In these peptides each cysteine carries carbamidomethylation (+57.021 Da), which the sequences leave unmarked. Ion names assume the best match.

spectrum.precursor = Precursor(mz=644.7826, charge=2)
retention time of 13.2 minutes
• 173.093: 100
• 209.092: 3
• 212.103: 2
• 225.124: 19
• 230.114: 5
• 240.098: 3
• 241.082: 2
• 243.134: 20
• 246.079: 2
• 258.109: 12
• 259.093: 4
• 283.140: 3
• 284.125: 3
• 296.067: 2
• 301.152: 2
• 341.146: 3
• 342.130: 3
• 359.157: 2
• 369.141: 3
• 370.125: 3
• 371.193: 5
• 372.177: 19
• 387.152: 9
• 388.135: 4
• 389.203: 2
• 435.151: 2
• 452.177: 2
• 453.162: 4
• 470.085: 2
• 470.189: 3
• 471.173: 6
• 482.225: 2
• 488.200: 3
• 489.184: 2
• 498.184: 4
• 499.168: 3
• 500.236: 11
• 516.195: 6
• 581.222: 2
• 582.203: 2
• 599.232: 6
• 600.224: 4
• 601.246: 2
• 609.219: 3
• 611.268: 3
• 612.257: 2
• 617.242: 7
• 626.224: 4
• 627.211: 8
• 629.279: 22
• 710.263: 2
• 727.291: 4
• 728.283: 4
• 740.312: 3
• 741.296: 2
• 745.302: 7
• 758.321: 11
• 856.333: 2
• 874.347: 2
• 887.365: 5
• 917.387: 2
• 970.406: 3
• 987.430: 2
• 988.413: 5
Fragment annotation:
  173.093 y2+
  212.103 int(TQ-H2O)
  225.124 b2-H2O+
  230.114 int(TQ)
  240.098 int(EQ-H2O)
  241.082 int(EE-H2O)
  243.134 b2+
  258.109 int(EQ)
  259.093 int(EE)
  283.140 y3-H2O+
  284.125 y3-NH3+
  301.152 y3+
  341.146 int(ETQ-H2O)
  359.157 int(ETQ)
  369.141 int(EQE-H2O)
  370.125 int(EEE-H2O)
  371.193 int(LEQ)
  372.177 b3+
  387.152 int(EQE)
  388.135 int(EEE)
  482.225 b4-H2O+
  488.200 int(EETQ)
  489.184 int(EEET)
  500.236 b4+
  516.195 int(EQEE)
  611.268 b5-H2O+
  612.257 b5-NH3+
  629.279 b5+
  740.312 b6-H2O+
  741.296 b6-NH3+
  758.321 b6+
  887.365 b7+
  917.387 y8+
  970.406 b8-H2O+
  988.413 b8+
Leading candidate: [Acetyl]-SLEQEEETQPG
Estimated confidence: near certain, 99%
Calculated mass: 1287.5467 Da | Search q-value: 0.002 | Source protein: Sideroflexin-4 (SFXN4, Q6P4A7) | Protein positions: 2-12 | Organism: Homo sapiens | Observed mass: 1287.551 Da | Order not shown by the fragments: S1-L2, P10-G11

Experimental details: Source species: Homo sapiens. Sample conditions: strain: A375; material: melanoma cells; extract: MHC class I immunopeptides (mild acid elution); method: Orbitrap Astral, data dependent acquisition. The peptides under study were measured in the absence of a protease digestion step. Fragment ions were generated by HCD.